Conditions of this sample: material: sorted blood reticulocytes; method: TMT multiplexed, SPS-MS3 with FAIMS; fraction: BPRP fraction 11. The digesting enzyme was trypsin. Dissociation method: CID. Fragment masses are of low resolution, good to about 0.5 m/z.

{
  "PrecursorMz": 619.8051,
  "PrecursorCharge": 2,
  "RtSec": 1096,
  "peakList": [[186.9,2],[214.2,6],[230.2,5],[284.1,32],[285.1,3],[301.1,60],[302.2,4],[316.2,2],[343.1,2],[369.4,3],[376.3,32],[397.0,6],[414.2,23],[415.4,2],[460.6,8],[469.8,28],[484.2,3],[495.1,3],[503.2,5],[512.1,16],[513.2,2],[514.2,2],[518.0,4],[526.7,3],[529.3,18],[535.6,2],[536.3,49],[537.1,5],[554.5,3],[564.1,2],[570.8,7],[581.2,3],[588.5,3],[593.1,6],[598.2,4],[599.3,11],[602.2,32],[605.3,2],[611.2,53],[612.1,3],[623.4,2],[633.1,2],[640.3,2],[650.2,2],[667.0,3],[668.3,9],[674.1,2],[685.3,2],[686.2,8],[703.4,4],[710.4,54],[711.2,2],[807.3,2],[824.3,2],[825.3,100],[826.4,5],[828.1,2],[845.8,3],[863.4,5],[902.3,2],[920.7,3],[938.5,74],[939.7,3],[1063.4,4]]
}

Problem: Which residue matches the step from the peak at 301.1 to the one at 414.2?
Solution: Peak-to-peak difference 113.1; matches leucine or isoleucine (L/I), residue mass 113.1.

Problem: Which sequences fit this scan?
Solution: WNIDSSC[+57.0215]K[+229.1629] (prob. 0.99)

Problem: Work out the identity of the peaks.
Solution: b2-17 at 284.1; b2 at 301.1; y1 at 376.3; b3 at 414.2; b3 iso1 at 415.4; y6-18^2 at 460.6; y6^2 at 469.8; b4-17 at 512.1; b4-17 iso1 at 513.2; b4 at 529.3; y2 at 536.3; y2 iso1 at 537.1; b5-18 at 598.2; b5-17 at 599.3; prec-18^2 at 611.2; y3 at 623.4; b6-18 at 685.3; b6-17 at 686.2; b6 at 703.4; y4 at 710.4; y5 at 825.3; y5 iso1 at 826.4; b7 at 863.4; y6 at 938.5; y6 iso1 at 939.7

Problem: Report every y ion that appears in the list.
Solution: y1, y2, y3, y4, y5 and y6.

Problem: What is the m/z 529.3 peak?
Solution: m/z 529.3 is labelled b4, which refers to the first 4 residues (WNID), charge 1+.

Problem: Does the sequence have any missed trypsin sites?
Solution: None present.

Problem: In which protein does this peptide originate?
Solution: Transferrin receptor protein 1 (Tfrc, Q62351, Mus musculus), residues 359 to 366.